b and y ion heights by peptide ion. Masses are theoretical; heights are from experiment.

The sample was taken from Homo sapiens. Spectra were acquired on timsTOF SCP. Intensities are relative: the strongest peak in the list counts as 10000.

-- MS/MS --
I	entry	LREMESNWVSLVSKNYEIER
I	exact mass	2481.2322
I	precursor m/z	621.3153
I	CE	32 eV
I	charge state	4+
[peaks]
> 270.1924 [10000] [b2]
> 304.1616 [3262] [y2]
> 355.1794 [3623] [y5++]
> 373.6787 [2827] [b6++]
> 399.2350 [942] [b3]
> 417.2456 [2898] [y3]
> 476.2484 [5073] [y7++]
> 519.7643 [4565] [y8++]
> 523.7398 [4856] [b8++]
> 530.2755 [3914] [b4]
> 546.2882 [2029] [y4]
> 569.2986 [5220] [y9++]
> 625.8406 [2537] [y10++]
> 659.3181 [5220] [b5]
> 669.3566 [9419] [y11++]
> 709.3515 [2102] [y5]
> 718.8908 [3333] [y12++]
> 746.3502 [3623] [b6]
> 811.9305 [4639] [y13++]
> 823.3945 [5796] [y6]
> 860.3931 [7969] [b7]
> 951.4894 [3914] [y7]
> 1038.5215 [6016] [y8]
> 1046.4724 [1522] [b8]
> 1232.5729 [3333] [b10]

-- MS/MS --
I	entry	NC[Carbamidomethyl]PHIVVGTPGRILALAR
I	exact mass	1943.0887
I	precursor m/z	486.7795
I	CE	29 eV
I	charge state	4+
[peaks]
> 275.0808 [3467] [b2]
> 311.6419 [5342] [b5++]
> 359.2401 [6309] [y3]
> 361.1761 [3010] [b6++]
> 372.1336 [2842] [b3]
> 430.2773 [4033] [y4]
> 435.2876 [5059] [y8++]
> 439.2211 [3865] [b8++]
> 483.8140 [10000] [y9++]
> 509.1925 [1136] [b4]
> 534.3378 [3181] [y10++]
> 543.3613 [5000] [y5]
> 562.8486 [7329] [y11++]
> 612.3828 [9092] [y12++]
> 622.2766 [1875] [b5]
> 656.4454 [2671] [y6]
> 661.9170 [3352] [y13++]
> 718.4590 [5342] [y14++]
> 721.3450 [5625] [b6]
> 812.5465 [2671] [y7]

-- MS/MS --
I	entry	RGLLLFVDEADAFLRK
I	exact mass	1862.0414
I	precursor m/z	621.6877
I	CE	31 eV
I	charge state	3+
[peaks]
> 277.1947 [1357] [b5++]
> 282.1868 [4570] [y4++]
> 303.2139 [3303] [y2]
> 317.7054 [1991] [y5++]
> 327.2139 [1720] [b3]
> 350.7289 [5342] [b6++]
> 410.7374 [4343] [y7++]
> 416.2980 [4614] [y3]
> 440.2980 [5024] [b4]
> 475.2587 [2942] [y8++]
> 522.2979 [4163] [b9++]
> 532.7722 [2852] [y9++]
> 553.3820 [10000] [b5]
> 563.3664 [4841] [y4]
> 634.4035 [1448] [y5]
> 655.8406 [3440] [y11++]
> 700.4504 [2852] [b6]
> 749.4304 [5522] [y6]
> 799.5189 [1493] [b7]
> 820.4676 [3123] [y7]
> 858.9752 [3076] [b15++]
> 914.5458 [2217] [b8]
> 949.5101 [2217] [y8]
> 1064.5371 [1086] [y9]
> 1114.6255 [1403] [b10]
> 1229.6525 [2036] [b11]

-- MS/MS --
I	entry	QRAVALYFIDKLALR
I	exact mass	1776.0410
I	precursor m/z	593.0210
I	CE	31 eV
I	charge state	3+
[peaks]
> 288.2030 [2000] [y2]
> 300.7132 [2512] [y5++]
> 356.2041 [2307] [b3]
> 358.2267 [4102] [y6++]
> 359.2401 [3486] [y3]
> 401.7321 [3230] [b7++]
> 414.7687 [2769] [y7++]
> 455.2725 [2769] [b4]
> 472.3242 [3384] [y4]
> 475.2664 [2256] [b8++]
> 488.3029 [2256] [y8++]
> 526.3096 [10000] [b5]
> 569.8346 [2153] [y9++]
> 600.4191 [4512] [y5]
> 639.3937 [6973] [b6]
> 715.4461 [6616] [y6]
> 802.4570 [2205] [b7]
> 828.5302 [1948] [y7]
> 949.5254 [2615] [b8]
> 975.5986 [1077] [y8]

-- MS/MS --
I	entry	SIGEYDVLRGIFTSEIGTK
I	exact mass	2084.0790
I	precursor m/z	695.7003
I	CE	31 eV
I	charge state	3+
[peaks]
> 201.1234 [4343] [b2]
> 258.1448 [6265] [b3]
> 317.6740 [2323] [y6++]
> 387.1874 [5254] [b4]
> 418.2660 [10000] [y4]
> 547.3086 [6870] [y5]
> 550.2507 [2627] [b5]
> 604.8353 [3132] [y11++]
> 634.3406 [5859] [y6]
> 661.3774 [5151] [y12++]
> 665.2777 [1010] [b6]
> 710.9116 [2122] [y13++]
> 735.3883 [1919] [y7]
> 849.9567 [9395] [y15++]
> 919.4702 [5654] [b17++]
> 942.9887 [6768] [y17++]

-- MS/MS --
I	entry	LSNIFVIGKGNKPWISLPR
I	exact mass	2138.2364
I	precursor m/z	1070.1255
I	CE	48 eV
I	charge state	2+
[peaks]
> 272.1717 [6113] [y2]
> 315.1663 [6528] [b3]
> 385.2558 [6035] [y3]
> 428.2504 [3057] [b4]
> 472.2878 [1984] [y4]
> 575.3188 [4792] [b5]
> 585.3719 [4463] [y5]
> 674.3872 [10000] [b6]
> 787.4713 [2148] [b7]
> 844.4927 [3635] [b8]
> 868.5040 [826] [y7]
> 972.5877 [4463] [b9]
> 996.5989 [3140] [y8]
> 1029.6091 [2231] [b10]
> 1271.7471 [744] [b12]
> 1352.7798 [826] [y12]